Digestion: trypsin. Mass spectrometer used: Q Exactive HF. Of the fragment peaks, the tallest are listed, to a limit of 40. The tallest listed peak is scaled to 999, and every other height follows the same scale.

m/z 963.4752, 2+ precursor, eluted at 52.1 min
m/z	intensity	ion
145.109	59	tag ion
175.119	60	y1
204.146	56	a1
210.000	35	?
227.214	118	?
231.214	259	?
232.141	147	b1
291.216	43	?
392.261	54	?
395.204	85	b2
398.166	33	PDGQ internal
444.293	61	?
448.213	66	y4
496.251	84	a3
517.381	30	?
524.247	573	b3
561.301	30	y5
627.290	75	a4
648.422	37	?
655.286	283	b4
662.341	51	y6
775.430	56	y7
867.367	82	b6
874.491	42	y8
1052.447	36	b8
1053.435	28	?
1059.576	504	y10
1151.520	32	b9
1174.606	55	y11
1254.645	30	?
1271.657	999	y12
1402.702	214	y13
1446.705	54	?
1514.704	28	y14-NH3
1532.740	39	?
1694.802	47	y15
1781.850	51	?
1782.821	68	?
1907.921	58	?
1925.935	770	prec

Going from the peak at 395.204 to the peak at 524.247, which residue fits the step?
Difference 129.043, in line with glutamate (E) (residue mass 129.043).

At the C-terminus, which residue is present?
R (arginine).

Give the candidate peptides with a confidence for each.
(itraq4)-SYEMPDGQVITIGSER (0.99)

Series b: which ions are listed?
b1, b2, b3, b4, b6, b8 and b9.

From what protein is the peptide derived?
Actin (TRITD_1Bv1G156530, A0A9R0QZR3, Triticum turgidum), residues 240 to 255 (other genes whose proteins hold it: 3).

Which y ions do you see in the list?
y1, y4, y5, y6, y7, y8, y10, y11, y12, y13 and y15.